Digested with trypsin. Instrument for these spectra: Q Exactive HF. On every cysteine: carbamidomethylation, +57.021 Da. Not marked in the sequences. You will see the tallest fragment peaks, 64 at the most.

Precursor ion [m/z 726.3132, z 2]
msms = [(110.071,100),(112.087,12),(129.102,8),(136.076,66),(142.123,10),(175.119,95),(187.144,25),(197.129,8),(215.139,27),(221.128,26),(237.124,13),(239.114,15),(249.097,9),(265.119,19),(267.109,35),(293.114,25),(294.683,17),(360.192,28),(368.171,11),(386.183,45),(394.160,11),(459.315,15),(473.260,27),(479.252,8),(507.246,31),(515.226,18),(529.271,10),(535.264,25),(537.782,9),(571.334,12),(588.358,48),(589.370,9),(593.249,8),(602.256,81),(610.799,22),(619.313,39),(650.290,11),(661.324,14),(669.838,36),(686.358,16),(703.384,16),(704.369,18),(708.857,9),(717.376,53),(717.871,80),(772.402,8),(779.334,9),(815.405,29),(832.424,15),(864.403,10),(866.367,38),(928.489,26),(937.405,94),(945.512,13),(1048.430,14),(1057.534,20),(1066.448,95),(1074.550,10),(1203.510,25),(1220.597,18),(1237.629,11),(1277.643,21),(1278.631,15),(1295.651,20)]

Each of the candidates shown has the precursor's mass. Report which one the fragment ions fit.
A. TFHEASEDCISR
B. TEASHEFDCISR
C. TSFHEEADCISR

Final answer: A, TFHEASEDCISR. Matching b and y ions: 11 for A, 3 for B and 4 for C.

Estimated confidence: very high
Explained peaks:
imm. H 110.071
y9+ 1066.448
y1+ 175.119
y8+ 937.405
y10++ 602.256
b3+ 386.183
y7+ 866.367
internal HE 267.109
a2+ 221.128
y10+ 1203.510
y4+ 535.264
b4+ 515.226
internal HE-CO 239.114
y9-H2O+ 1048.430
imm. R-NH3 112.087
y5+ 650.290
b3-H2O+ 368.171
y6+ 779.334
internal HE-H2O 249.097
y10-H2O++ 593.249